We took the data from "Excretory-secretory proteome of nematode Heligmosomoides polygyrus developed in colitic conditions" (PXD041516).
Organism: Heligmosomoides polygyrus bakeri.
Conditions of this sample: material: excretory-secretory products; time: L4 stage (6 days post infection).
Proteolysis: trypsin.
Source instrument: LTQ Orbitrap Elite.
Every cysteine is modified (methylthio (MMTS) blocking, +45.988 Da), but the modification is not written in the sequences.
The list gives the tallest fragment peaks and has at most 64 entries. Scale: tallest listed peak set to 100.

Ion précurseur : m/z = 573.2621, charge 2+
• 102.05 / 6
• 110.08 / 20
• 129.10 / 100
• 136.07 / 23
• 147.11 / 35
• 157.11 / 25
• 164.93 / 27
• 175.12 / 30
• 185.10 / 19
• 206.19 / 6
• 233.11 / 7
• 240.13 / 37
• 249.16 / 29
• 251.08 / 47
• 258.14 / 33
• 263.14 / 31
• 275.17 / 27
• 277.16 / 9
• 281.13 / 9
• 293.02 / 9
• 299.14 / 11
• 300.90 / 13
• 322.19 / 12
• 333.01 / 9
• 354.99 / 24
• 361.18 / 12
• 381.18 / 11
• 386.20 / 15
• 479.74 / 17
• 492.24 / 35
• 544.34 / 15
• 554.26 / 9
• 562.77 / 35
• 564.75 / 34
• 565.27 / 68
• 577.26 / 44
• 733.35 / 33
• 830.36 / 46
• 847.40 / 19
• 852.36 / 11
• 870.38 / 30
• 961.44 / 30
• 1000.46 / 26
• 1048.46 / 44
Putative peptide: PSNNGVTDADR
Confidence: very strong
Modified residues: none
Error: -1.1 ppm
Matched intensity: 30%
Backbone bonds with an ion: 7 of 10
Protein match: Venom allergen/ancylostoma secreted protein-like 1 isoform 3 (G4XWW5)
Organism: Heligmosomoides polygyrus
Observed mass: 1144.510 Da
Peptide ends: one end was not made by the enzyme
Stretches of unproven order: G5-V6, T7-D8, A9-D10
Explained peaks: 830.36 [y8-NH3], 577.26 [y5], 1048.46 [y10], 564.75 [precursor-NH3^2], 733.35 [y7], 175.12 [y1], 961.44 [y9], 157.11 [y1-H2O], 847.40 [y8], 361.18 [y3], 299.14 [b3], 281.13 [b3-H2O]